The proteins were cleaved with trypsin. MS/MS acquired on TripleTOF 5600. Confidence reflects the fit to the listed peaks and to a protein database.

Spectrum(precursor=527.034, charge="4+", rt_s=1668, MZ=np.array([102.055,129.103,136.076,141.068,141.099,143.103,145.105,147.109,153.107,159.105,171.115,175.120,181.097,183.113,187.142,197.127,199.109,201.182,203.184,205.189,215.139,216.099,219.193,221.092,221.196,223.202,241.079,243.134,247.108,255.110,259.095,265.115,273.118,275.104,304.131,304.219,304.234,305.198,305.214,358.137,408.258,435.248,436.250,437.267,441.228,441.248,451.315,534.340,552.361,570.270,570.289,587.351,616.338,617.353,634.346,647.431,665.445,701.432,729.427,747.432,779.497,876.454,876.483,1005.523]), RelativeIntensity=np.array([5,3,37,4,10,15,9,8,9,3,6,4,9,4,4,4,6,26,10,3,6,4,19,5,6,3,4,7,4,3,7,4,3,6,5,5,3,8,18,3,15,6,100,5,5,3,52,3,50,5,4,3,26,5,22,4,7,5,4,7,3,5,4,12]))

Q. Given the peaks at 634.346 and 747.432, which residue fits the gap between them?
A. The spacing comes out at 113.086. That corresponds to leucine or isoleucine (L/I), residue mass 113.084.

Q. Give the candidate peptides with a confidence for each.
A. [iTRAQ8plex]-MPTLEEYGTNLTK[iTRAQ8plex], 99%

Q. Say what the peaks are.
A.
ion	m/z
y1 +K[iTRAQ8plex]	451.32
y2 +T	552.36
y3 +L	665.45
y4 +N	779.50
b1 +[iTRAQ8plex]-M	436.25
b3 +PT	634.35
b4 +L	747.43
b5 +E	876.48
b6 +E	1005.52
y3-H2O	647.43
b3-H2O	616.34
b4-H2O	729.43
a1	408.26
internal TL-CO	187.14
internal TL-H2O	197.13
internal TL	215.14
internal YG	221.09
internal LE	243.13
internal GTN	273.12
internal PTLE	441.23
internal PTLEE	570.27
E immonium	102.06
Y immonium	136.08